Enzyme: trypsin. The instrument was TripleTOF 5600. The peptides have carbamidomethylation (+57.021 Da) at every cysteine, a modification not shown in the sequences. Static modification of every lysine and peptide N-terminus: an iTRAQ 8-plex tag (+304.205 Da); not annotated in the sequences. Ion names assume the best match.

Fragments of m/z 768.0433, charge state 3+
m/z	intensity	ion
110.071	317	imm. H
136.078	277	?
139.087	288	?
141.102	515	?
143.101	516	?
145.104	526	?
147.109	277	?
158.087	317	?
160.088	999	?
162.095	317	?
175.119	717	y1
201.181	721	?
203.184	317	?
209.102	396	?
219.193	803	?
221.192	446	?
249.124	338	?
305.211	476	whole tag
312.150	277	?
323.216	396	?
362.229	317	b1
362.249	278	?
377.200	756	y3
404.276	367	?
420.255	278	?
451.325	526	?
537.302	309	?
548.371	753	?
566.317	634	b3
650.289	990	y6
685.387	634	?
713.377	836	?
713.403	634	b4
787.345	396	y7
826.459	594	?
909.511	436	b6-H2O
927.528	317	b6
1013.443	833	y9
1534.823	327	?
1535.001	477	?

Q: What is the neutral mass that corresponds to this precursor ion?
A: Result 2301.108 Da; calc: (m/z − 1.00728) × 3.

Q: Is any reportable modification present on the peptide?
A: No reportable modification.

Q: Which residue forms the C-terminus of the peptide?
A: Arginine, R.

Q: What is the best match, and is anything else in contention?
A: GFGFITFTNPEHASDAMR
Confidence: 99%
Competing matches: nothing close